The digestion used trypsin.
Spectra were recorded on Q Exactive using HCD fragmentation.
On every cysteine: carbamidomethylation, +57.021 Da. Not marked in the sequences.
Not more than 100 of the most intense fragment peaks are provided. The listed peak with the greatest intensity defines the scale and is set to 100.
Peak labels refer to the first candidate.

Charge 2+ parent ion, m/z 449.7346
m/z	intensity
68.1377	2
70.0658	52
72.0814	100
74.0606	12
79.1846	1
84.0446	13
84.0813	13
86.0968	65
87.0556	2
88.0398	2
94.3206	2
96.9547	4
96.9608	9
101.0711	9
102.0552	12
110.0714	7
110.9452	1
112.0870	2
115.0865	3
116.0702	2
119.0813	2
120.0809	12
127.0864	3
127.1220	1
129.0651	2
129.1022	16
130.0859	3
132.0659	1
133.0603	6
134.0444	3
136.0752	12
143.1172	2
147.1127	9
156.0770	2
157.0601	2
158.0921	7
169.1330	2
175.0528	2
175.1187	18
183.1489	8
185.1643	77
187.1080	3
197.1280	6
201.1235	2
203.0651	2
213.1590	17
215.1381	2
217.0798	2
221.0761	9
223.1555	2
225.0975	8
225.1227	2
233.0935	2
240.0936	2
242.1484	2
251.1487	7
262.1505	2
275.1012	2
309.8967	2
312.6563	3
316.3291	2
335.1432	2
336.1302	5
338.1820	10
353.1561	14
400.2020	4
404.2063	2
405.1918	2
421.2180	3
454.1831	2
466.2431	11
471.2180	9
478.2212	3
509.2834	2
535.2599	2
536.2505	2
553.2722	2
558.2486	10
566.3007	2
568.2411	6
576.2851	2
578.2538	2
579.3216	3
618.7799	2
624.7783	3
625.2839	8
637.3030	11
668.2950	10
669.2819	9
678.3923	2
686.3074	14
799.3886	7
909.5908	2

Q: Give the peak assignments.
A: imm V 72.0814, imm Q-NH3 84.0446, imm L/I 86.0968, imm D 88.0398, imm Q 101.0711, imm H 110.0714, y1 134.0444, a2 185.1643, internal IS 201.1235, y2-H2O 203.0651, b2 213.1590, y2 221.0761, internal HI-CO 223.1555, internal SH 225.0975, internal LQ 242.1484, internal HI 251.1487, y6-NH3²⁺ 335.1432, internal SHI 338.1820, internal QSH 353.1561, y7²⁺ 400.2020, y4 471.2180, y5 558.2486, y6-H2O 668.2950, y6-NH3 669.2819, b6 678.3923, y6 686.3074, y7 799.3886

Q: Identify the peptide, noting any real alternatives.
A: VLQSHISD, probability 99%

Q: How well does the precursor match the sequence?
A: The m/z should be 449.7351 in theory, so the error is -1.1 ppm.

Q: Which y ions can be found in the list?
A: y1, y2, y4, y5, y6 and y7.

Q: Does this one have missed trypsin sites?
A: No missed sites.